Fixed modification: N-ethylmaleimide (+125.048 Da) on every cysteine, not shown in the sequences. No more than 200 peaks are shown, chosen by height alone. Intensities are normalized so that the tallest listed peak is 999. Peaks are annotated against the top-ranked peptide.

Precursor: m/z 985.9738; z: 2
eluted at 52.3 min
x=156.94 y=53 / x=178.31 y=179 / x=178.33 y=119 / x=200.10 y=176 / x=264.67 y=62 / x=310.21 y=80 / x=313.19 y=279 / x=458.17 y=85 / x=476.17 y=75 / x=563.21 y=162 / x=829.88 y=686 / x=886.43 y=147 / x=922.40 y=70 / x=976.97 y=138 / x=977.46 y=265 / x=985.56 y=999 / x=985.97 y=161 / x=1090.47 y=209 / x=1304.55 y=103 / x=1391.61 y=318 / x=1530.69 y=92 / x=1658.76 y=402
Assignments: 1090.47 -> y9, 1391.61 -> y12 +SDV, 1658.76 -> y15 +PAV, 829.88 -> y15++, 886.43 -> y16++ +L, 200.10 -> b2 +QA, 313.19 -> b3 +L, 976.97 -> p-H2O++, 977.46 -> p-NH3++, 985.97 -> p++
First choice: QALPAVSDVTAENHDEFK (toss-up)

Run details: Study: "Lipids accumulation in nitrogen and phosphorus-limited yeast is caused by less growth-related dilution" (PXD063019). Organisms in this study: Yarrowia lipolytica and Rhodotorula toruloides. Digested with trypsin. Fragmentation mode: HCD.